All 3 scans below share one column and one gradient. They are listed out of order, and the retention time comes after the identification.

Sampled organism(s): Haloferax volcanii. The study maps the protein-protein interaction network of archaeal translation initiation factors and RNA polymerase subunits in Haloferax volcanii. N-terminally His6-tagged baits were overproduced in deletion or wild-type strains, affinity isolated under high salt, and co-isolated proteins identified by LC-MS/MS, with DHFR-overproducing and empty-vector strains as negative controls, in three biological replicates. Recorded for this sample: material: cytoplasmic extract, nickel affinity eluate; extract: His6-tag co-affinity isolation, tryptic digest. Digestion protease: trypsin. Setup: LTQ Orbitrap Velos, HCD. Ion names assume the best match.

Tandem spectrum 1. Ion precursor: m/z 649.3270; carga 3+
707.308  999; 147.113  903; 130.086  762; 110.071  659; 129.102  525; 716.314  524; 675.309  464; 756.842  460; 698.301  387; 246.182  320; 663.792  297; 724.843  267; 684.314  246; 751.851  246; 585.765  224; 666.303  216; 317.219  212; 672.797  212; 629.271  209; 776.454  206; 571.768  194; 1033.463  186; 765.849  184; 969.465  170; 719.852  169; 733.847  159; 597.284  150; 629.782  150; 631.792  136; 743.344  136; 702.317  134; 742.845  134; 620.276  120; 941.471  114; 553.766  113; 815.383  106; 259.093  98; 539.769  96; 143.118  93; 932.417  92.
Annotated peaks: y_1 = 147.113, y_2 = 246.182, y_3 = 317.219, y_8 = 776.454, b_2 = 259.093, b_7 = 932.417, b_8 = 1033.463, b_9++ = 585.765, b_11++ = 672.797, b_12++ = 716.314, b_13++ = 765.849, b_14++ = 815.383, y_1-H2O = 129.102, y_1-NH3 = 130.086, b_8-CH4SO = 969.465, b_10-H2O++ = 620.276, b_11-H2O++ = 663.792, b_12-H2O++ = 707.308, b_13-H2O++ = 756.842, imm H = 110.071
Likeliest peptide: EEIREM(ox)QTHSSSVVAVK
Confidence: firm, 99%
Recorded at 54.4 min

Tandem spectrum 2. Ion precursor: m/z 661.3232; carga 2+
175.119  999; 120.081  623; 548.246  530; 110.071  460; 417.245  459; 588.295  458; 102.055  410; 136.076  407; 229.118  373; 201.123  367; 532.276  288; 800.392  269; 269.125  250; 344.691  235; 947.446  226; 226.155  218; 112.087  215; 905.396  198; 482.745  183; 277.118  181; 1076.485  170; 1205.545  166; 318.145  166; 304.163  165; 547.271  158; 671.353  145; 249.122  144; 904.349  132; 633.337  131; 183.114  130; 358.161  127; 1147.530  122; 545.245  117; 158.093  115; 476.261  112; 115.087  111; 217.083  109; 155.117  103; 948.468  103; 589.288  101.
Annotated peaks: y_1 = 175.119, y_2 = 304.163, y_3 = 417.245, y_4 = 532.276, y_5++ = 344.691, y_7++ = 482.745, y_8++ = 547.271, b_2 = 229.118, b_3 = 358.161, b_7 = 905.396, b_9 = 1147.530, y_1-NH3 = 158.093, y_5-NH3 = 671.353, y_6-NH3 = 800.392, y_7-NH3 = 947.446, y_8-NH3 = 1076.485, y_9-NH3 = 1205.545, a_2 = 201.123, EF-CO internal = 249.122, EF internal = 277.118, FERD internal = 548.246, imm E = 102.055, imm R-NH3 = 112.087, imm F = 120.081
Likeliest peptide: VEEFERDLER
Confidence: firm, 99%
Recorded at 93.4 min

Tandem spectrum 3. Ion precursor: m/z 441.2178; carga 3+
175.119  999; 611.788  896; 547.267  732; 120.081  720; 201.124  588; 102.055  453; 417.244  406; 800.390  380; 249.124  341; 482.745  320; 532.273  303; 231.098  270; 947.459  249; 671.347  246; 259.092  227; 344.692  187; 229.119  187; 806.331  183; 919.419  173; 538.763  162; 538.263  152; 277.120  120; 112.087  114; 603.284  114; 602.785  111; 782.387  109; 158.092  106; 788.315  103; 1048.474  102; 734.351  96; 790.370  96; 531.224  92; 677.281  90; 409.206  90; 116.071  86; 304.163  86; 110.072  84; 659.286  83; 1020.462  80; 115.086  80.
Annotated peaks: y_1 = 175.119, y_2 = 304.163, y_3 = 417.244, y_4 = 532.273, y_5++ = 344.692, y_6++ = 409.206, y_7++ = 482.745, y_8++ = 547.267, y_9++ = 611.788, b_2 = 229.119, b_6 = 790.370, y_1-NH3 = 158.092, y_5-NH3 = 671.347, y_6-NH3 = 800.390, y_7-NH3 = 947.459, y_8-H2O++ = 538.263, y_9-H2O++ = 602.785, a_2 = 201.124, EE-CO internal = 231.098, EF-CO internal = 249.124, EE internal = 259.092, EF internal = 277.120, imm E = 102.055, imm R-NH3 = 112.087, imm F = 120.081, y_8-H2O++ isotope = 538.763, y_9-H2O++ isotope = 603.284
Likeliest peptide: VEEFERDLER
Confidence: firm, 99%
Recorded at 42.6 min